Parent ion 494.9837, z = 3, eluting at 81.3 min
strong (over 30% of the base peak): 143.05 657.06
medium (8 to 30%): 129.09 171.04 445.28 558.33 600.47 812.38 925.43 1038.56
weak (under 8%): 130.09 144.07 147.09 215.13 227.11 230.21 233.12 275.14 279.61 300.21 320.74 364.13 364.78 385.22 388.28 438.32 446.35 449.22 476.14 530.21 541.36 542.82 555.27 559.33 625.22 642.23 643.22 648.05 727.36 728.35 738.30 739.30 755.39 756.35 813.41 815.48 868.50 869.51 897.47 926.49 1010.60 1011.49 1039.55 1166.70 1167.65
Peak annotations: 147.09 y(1), 275.14 y(2), 388.28 y(3), 445.28 y(4), 558.33 y(5), 279.61 y(5)(2+), 728.35 y(7), 364.78 y(7)(2+), 815.48 y(8), 542.82 y(10)(2+), 600.47 y(11)(2+), 657.06 y(12)(2+), 171.04 b(2), 555.27 b(5), 755.39 b(7), 812.38 b(8), 925.43 b(9), 1038.56 b(10), 129.09 y(1)-H2O, 541.36 y(5)-NH3, 143.05 a(2), 446.35 y(4) 13C, 559.33 y(5) 13C, 813.41 b(8) 13C, 926.49 b(9) 13C, 1039.55 b(10) 13C
Hits:
* GLLDRLSGLLGLKK	confident, 99%
Modified residues: none | Formula: C67H123N19O18 | Calculated mass: 1481.9293 Da | Intensity explained: 79% | Protein: ADP-ribosylation factor-like protein 6 (Arl6, O88848) | Position in protein: 2-15 | Species: Mus musculus | Neutral mass: 1481.929 Da | Order not fixed by the main ion series: G1-L2

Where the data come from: Digestion was done with trypsin. Setup: Orbitrap Fusion, HCD. Fragments were measured at unit resolution, so match them within 0.5 m/z.